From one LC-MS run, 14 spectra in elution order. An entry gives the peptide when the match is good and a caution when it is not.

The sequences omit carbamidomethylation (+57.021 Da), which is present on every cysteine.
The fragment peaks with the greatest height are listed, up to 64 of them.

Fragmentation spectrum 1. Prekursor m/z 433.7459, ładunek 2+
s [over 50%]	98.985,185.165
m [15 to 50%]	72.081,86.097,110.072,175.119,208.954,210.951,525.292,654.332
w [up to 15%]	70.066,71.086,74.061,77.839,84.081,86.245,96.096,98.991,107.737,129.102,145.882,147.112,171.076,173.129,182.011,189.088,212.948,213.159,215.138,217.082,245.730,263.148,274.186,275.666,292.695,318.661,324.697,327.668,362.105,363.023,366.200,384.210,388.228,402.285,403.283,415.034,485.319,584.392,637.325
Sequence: VIEHNVR, probability 0.99
Precursor mass error: +0.3 ppm; Share of listed intensity explained: 49%; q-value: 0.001; Protein match: PCI domain-containing protein (ASPBRDRAFT_114670, A0A1L9V2S8); Location: 381-387
Marked peaks:
| m/z | ion |
|---|---|
| 185.165 | a2 |
| 86.097 | imm. L/I |
| 72.081 | imm. V |
| 654.332 | y5 |
| 525.292 | y4 |
| 175.119 | y1 |
| 110.072 | imm. H |
| 213.159 | b2 |
| 263.148 | y4(2+) |
| 384.210 | y6(2+) |
| 318.661 | y5-18(2+) |
| 388.228 | y3 |
| 274.186 | y2 |
| 327.668 | y5(2+) |

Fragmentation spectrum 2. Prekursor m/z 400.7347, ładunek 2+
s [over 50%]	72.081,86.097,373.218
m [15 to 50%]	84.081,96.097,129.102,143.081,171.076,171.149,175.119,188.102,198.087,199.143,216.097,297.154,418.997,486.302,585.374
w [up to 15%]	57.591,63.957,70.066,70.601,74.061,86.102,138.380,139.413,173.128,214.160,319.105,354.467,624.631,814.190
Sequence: NTVIPTR, probability 0.95
Precursor mass error: -0.4 ppm; Share of listed intensity explained: 57%; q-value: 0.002; Protein match: Endoplasmic reticulum chaperone BIP (ASPBRDRAFT_25437, A0A1L9V1X6); Location: 459-465
Marked peaks:
| m/z | ion |
|---|---|
| 72.081 | imm. V |
| 86.097 | imm. L/I |
| 373.218 | y3 |
| 175.119 | y1 |
| 486.302 | y4 |
| 585.374 | y5 |
| 198.087 | b2-18 |
| 297.154 | b3-18 |
| 188.102 | a2 |
| 216.097 | b2 |
| 70.066 | imm. P |
| 74.061 | imm. T |

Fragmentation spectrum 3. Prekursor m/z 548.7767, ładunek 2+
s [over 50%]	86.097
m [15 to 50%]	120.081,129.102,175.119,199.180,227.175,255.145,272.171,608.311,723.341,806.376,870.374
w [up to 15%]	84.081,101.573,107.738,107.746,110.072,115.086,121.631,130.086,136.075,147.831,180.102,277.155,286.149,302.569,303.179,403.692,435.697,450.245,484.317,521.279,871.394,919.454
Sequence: ILM[Oxidation]DSAFQR, probability 0.99
Precursor mass error: +0.5 ppm; Share of listed intensity explained: 61%; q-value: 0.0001; Protein match: cAMP-dependent protein kinase regulatory subunit (ASPBRDRAFT_43348, A0A1L9UJU7); Location: 271-279
Marked peaks:
| m/z | ion |
|---|---|
| 86.097 | imm. L/I |
| 199.180 | a2 |
| 608.311 | y5 |
| 723.341 | y6 |
| 806.376 | y7-64 |
| 870.374 | y7 |
| 175.119 | y1 |
| 120.081 | imm. F |
| 227.175 | b2 |
| 303.179 | y2 |
| 286.149 | y2-17 |
| 521.279 | y4 |
| 450.245 | y3 |

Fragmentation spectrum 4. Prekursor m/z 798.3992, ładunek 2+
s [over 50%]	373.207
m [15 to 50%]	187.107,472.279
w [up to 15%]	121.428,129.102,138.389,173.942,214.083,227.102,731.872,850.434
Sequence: VSGSSNTLNYTVPEK, probability 0.90
Precursor mass error: -0.0 ppm; Share of listed intensity explained: 74%; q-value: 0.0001; Protein match: CENP-V/GFA domain-containing protein (ASPBRDRAFT_121319, A0A1L9UNQ5); Location: 35-49
Marked peaks:
| m/z | ion |
|---|---|
| 373.207 | y3 |
| 472.279 | y4 |
| 187.107 | b2 |
| 129.102 | y1-18 |
| 850.434 | y7 |
| 227.102 | int PE |

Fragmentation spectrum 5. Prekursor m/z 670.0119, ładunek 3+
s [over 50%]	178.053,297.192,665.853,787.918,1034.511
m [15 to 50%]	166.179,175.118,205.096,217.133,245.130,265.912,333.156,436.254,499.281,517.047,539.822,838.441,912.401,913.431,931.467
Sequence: FGQTPFPAKPEDKEFAAK, probability 0.90
Precursor mass error: +1.8 ppm; Share of listed intensity explained: 68%; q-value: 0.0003; Protein match: Enoyl reductase (ER) domain-containing protein (ASPBRDRAFT_45465, A0A1L9UES5); Location: 278-295
Marked peaks:
| m/z | ion |
|---|---|
| 665.853 | y12(2+) |
| 1034.511 | y9 |
| 297.192 | int PAK |
| 787.918 | y14(2+) |
| 931.467 | b17(2+) |
| 333.156 | b3 |
| 217.133 | int PF-28 |
| 436.254 | y4 |
| 205.096 | b2 |
| 838.441 | y15(2+) |
| 245.130 | int PF |

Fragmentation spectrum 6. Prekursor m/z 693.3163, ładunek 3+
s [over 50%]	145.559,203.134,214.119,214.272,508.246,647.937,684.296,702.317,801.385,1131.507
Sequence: VNNDAATNFGCIVSDSHTR, probability 0.60
Marked peaks:
| m/z | ion |
|---|---|
| 801.385 | y7 |
| 214.119 | b2 |
| 1131.507 | y10 |
| 702.317 | y6 |
| 684.296 | y6-18 |

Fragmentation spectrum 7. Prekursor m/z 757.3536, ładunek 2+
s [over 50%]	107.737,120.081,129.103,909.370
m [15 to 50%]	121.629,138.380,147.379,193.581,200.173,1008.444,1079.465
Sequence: SSFLAVGCDDSTVR, probability 0.60
Marked peaks:
| m/z | ion |
|---|---|
| 120.081 | imm. F |
| 909.370 | y8 |
| 1008.444 | y9 |
| 1079.465 | y10 |

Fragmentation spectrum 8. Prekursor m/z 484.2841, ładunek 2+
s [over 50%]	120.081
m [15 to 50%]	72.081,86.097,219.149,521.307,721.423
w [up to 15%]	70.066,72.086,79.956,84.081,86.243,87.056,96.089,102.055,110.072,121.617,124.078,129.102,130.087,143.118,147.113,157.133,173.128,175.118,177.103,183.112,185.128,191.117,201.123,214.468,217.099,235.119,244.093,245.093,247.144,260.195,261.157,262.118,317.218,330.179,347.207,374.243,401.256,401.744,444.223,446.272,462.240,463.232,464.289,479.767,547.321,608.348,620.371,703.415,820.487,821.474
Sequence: FVTVGFGIK, probability 0.99
Precursor mass error: -0.2 ppm; Share of listed intensity explained: 80%; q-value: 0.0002; Protein match: Elongation factor 1-beta (ASPBRDRAFT_120976, A0A1L9UQJ0); Location: 178-186
Marked peaks:
| m/z | ion |
|---|---|
| 120.081 | imm. F |
| 219.149 | a2 |
| 86.097 | imm. L/I |
| 721.423 | y7 |
| 72.081 | imm. V |
| 521.307 | y5 |
| 247.144 | b2 |
| 147.113 | y1 |
| 173.128 | int VT-28 |
| 129.102 | y1-18 |
| 84.081 | imm. K-17 |
| 620.371 | y6 |
| 201.123 | int VT |
| 317.218 | y3 |
| 262.118 | int GFG |
| 130.087 | y1-17 |
| 464.289 | y4 |
| 261.157 | y5(2+) |
| 183.112 | int VT-18 |
| 703.415 | y7-18 |
| 820.487 | y8 |
| 330.179 | b3-18 |
| 260.195 | y2 |
| 446.272 | y4-18 |
| 401.744 | y8-18(2+) |

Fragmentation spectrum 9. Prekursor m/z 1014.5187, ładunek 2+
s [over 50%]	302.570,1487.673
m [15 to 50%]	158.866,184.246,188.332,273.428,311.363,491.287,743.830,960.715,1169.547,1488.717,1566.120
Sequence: KVVDVGNFAYTDLDGSVTK, probability 0.60
Marked peaks:
| m/z | ion |
|---|---|
| 1487.673 | y14 |
| 1169.547 | y11 |
| 491.287 | y5 |

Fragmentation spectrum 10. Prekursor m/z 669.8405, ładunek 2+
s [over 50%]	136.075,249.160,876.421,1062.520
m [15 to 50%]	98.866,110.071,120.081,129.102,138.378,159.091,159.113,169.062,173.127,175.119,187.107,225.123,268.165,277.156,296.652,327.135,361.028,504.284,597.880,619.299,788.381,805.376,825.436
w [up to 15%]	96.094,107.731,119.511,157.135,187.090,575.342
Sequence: IYSVAWDDTIR, probability 0.99
Precursor mass error: +3.6 ppm; Share of listed intensity explained: 57%; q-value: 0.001; Protein match: Integral membrane bound transporter domain-containing protein (ASPBRDRAFT_117004, A0A1L9UUZ8); Location: 363-373
Marked peaks:
| m/z | ion |
|---|---|
| 136.075 | imm. Y |
| 1062.520 | y9 |
| 249.160 | a2 |
| 876.421 | y7 |
| 805.376 | y6 |
| 175.119 | y1 |
| 619.299 | y5 |
| 277.156 | b2 |
| 159.091 | imm. W |
| 159.113 | int SV-28 |
| 504.284 | y4 |
| 187.107 | int SV |

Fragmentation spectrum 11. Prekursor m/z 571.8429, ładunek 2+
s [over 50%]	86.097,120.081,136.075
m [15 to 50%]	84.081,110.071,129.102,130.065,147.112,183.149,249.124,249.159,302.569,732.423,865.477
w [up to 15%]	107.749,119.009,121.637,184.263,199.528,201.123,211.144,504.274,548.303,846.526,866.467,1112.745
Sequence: LSPLALLSNSK, probability 0.90
Precursor mass error: +0.5 ppm; Share of listed intensity explained: 35%; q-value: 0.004; Protein match: Anaphase-promoting complex subunit 4 WD40 domain-containing protein (ASPBRDRAFT_179308, A0A1L9UHU2); Location: 345-355
Marked peaks:
| m/z | ion |
|---|---|
| 86.097 | imm. L/I |
| 732.423 | y7 |
| 129.102 | y1-18 |
| 84.081 | imm. K-17 |
| 147.112 | y1 |
| 548.303 | y5 |
| 201.123 | b2 |

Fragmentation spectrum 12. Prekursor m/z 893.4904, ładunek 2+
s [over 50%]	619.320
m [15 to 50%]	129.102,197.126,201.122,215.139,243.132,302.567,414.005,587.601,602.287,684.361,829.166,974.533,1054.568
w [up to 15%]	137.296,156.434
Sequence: ELEAQLKEIIPNFNK, probability 0.90
Precursor mass error: -0.6 ppm; Share of listed intensity explained: 63%; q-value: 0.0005; Protein match: ATP synthase subunit alpha (ASPBRDRAFT_43049, A0A1L9UJ47); Location: 449-463
Marked peaks:
| m/z | ion |
|---|---|
| 619.320 | y5 |
| 1054.568 | b9 |
| 129.102 | y1-18 |
| 215.139 | a2 |
| 974.533 | y8 |
| 243.132 | b2 |
| 602.287 | y5-17 |
| 684.361 | b6 |

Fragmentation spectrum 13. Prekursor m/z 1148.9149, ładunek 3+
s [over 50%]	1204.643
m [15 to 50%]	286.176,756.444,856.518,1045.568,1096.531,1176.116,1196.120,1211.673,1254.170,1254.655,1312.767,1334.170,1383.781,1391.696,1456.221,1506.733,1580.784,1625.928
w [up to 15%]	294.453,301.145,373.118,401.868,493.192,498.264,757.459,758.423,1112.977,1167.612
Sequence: SVVFTEDCVGPEAEEAVNKATGGQIVLLENLR, probability 0.90
Precursor mass error: -0.4 ppm; Share of listed intensity explained: 74%; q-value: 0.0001; Protein match: Phosphoglycerate kinase (ASPBRDRAFT_121608, A0A1L9UQT3); Location: 92-123
Marked peaks:
| m/z | ion |
|---|---|
| 1204.643 | y23(2+) |
| 1383.781 | y13 |
| 286.176 | b3 |
| 1254.170 | y24(2+) |
| 1506.733 | y28(2+) |
| 1456.221 | y27(2+) |
| 1176.116 | y22(2+) |
| 1625.928 | y15 |
| 856.518 | y7 |
| 1334.170 | y25(2+) |
| 1196.120 | y23-17(2+) |
| 1312.767 | y12 |
| 1391.696 | y26(2+) |
| 756.444 | y14(2+) |
| 1167.612 | y22-17(2+) |
| 757.459 | y6 |
| 493.192 | int FTED |

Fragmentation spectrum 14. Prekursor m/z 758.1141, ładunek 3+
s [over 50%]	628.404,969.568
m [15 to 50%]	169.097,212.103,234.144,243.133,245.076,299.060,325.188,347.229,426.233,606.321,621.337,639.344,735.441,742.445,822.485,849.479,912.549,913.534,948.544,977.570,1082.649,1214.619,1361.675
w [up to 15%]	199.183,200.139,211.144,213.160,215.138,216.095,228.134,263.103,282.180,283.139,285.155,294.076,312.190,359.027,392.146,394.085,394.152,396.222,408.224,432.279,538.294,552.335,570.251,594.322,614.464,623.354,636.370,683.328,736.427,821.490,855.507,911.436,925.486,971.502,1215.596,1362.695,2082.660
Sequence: AAAPNLTPIVLELGGINPAIISK, probability 0.99
Precursor mass error: +0.1 ppm; Share of listed intensity explained: 52%; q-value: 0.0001; Protein match: Aldehyde dehydrogenase (ASPBRDRAFT_455429, A0A1L9USB8); Location: 213-235
Marked peaks:
| m/z | ion |
|---|---|
| 969.568 | y10 |
| 628.404 | y6 |
| 912.549 | y9 |
| 948.544 | b10 |
| 639.344 | b7 |
| 234.144 | y2 |
| 742.445 | y7 |
| 347.229 | y3 |
| 849.479 | b9 |
| 1082.649 | y11 |
| 325.188 | int PNL |
| 621.337 | b7-18 |
| 426.233 | int PNLT |
| 396.222 | int APNL |
| 282.180 | int PAI |
| 552.335 | int PIVLE |
| 228.134 | int LGG |
| 636.370 | int PNLTPI |
| 285.155 | int GIN |
| 821.490 | a9 |
| 283.139 | int APN |
| 312.190 | int LTP |
| 538.294 | b6 |

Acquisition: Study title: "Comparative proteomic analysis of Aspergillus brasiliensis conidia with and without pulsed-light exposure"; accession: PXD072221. This one is from Aspergillus brasiliensis CBS 101740. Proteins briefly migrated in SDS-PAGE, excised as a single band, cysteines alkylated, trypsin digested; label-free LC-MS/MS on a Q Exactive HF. Sample details: strain: CBS 101740; material: conidia; treatment: pulsed light; dose: 1.24 J/cm2. The protein sample was treated with trypsin for digestion. MS/MS acquired on Q Exactive HF.